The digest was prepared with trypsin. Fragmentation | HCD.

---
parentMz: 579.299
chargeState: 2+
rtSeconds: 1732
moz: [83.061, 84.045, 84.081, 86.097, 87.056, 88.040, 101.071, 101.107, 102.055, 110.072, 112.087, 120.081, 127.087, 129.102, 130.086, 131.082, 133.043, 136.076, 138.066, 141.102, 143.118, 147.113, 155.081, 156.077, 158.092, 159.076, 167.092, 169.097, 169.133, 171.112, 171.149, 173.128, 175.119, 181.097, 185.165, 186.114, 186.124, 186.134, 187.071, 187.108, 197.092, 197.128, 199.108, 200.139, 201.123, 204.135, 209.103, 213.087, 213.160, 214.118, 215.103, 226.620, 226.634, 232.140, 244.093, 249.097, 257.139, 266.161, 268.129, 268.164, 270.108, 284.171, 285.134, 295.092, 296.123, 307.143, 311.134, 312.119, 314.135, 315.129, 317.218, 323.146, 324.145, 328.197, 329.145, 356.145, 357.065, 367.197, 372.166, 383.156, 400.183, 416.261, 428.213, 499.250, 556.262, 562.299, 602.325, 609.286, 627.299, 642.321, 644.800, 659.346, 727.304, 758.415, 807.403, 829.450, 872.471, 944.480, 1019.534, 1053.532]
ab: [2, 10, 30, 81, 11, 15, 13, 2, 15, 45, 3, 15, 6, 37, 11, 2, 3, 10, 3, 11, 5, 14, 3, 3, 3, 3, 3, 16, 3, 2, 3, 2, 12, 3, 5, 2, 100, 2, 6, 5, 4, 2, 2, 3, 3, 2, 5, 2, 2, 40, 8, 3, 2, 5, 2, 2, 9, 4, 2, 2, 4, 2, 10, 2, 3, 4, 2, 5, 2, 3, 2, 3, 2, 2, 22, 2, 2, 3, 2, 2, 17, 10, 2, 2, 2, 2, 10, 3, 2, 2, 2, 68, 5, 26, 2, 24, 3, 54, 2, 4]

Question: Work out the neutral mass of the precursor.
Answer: A neutral mass of 1156.583 Da follows from (m/z − 1.00728) × 2.

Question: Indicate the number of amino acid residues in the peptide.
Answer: Length: 12 residues.

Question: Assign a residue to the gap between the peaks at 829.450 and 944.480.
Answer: The spacing of 115.030 matches aspartate (D), whose residue mass is 115.027.

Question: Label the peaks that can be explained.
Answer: imm E-18 (84.045) | imm L/I (86.097) | a1 (87.056) | imm D (88.040) | imm E (102.055) | imm R-17 (112.087) | int. AV-28 (143.118) | y1-17 (158.092) | int. DA-28 (159.076) | int. AV (171.112) | y1 (175.119) | a2 (186.124) | int. DA (187.071) | int. VD-28 (187.108) | b2-17 (197.092) | b2 (214.118) | int. VD (215.103) | y2 (232.140) | int. GGE (244.093) | b3-18 (311.134) | b3-17 (312.119) | int. GGEA (315.129) | y3-17 (328.197) | b3 (329.145) | b4-17 (383.156) | b4 (400.183) | y4 (416.261) | b5 (499.250) | y6 (602.325) | y7-17 (642.321) | y7 (659.346) | y8 (758.415) | y9 (829.450) | y10 (944.480)

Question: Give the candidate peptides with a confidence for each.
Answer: NVDAVGGEALGR (0.99)